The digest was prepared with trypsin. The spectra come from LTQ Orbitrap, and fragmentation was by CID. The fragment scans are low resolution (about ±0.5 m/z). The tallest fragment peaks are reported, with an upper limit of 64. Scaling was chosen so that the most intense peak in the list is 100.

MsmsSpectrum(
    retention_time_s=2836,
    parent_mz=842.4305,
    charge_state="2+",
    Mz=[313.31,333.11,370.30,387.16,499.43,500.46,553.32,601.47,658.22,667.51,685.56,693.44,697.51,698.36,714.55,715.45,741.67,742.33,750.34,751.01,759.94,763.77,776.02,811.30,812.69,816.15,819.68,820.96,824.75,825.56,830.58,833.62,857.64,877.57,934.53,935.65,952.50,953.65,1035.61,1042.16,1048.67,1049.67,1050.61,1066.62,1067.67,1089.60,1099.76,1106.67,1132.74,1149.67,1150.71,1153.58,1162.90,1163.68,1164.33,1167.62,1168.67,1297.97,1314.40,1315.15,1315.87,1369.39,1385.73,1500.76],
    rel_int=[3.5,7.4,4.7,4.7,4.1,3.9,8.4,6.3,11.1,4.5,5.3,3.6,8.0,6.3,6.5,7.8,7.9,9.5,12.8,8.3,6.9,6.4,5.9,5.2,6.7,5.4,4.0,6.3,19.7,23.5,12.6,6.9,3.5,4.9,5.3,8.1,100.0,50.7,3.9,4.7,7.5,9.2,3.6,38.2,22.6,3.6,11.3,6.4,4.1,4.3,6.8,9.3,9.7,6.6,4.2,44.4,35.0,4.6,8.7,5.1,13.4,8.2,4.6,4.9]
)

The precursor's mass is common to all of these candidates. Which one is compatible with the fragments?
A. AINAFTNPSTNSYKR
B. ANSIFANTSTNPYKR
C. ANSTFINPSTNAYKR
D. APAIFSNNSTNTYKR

A = AINAFTNPSTNSYKR.

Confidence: 85%
Alternative assignments: ALNAFTNPSTNSYKR, 15%
Assignments under the best match: {"370.30": "b_4", "553.32": "y_4", "658.22": "y_11^2+", "667.51": "y_5", "693.44": "y_12^2+", "715.45": "b_7-17", "750.34": "y_13^2+ or y_6-18", "833.62": "precursor-18^2+", "934.53": "y_8-18", "952.50": "y_8", "953.65": "y_8 13C", "1048.67": "y_9-18", "1066.62": "y_9", "1067.67": "y_9 13C", "1149.67": "y_10-18", "1167.62": "y_10", "1168.67": "y_10 13C", "1385.73": "y_12"}